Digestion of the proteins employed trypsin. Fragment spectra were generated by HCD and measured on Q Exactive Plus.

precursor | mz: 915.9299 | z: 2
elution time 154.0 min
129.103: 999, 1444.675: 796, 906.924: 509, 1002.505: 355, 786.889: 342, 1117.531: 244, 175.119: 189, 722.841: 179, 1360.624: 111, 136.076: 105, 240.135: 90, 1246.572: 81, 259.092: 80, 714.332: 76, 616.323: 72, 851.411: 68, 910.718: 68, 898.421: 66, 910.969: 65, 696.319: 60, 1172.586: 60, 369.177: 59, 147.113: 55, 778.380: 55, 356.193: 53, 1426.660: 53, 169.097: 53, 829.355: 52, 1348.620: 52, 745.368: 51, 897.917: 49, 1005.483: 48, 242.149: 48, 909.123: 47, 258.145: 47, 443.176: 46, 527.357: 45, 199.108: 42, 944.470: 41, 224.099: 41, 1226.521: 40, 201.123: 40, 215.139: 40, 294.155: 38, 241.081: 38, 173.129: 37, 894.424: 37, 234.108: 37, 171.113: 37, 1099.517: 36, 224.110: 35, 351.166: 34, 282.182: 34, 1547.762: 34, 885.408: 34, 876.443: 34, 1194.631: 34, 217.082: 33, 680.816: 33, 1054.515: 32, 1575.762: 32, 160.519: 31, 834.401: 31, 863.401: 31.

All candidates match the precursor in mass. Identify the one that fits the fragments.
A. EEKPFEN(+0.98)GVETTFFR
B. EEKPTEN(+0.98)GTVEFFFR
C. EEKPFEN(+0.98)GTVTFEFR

B, namely EEKPTEN(+0.98)GTVEFFFR. Matching the b and y ions to the spectrum gives 6 for A, 13 for B and 6 for C.

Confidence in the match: confident
Peak identities: 171.113 internal PT-28 | 173.129 internal TV-28 | 175.119 y1 | 199.108 internal PT | 201.123 internal TV | 240.135 internal EK-18 | 241.081 b2-18 | 258.145 internal EK | 259.092 b2 | 369.177 b3-18 | 443.176 internal PTEN(+0.98) | 616.323 y4 | 696.319 b6-18 | 714.332 b6 | 722.841 y12(2+) | 745.368 y5 | 778.380 y13-17(2+) | 786.889 y13(2+) | 829.355 b7 | 851.411 y14(2+) | 906.924 parent-18(2+) | 1002.505 y8 | 1099.517 y9-18 | 1117.531 y9 | 1246.572 y10 | 1426.660 y12-18 | 1444.675 y12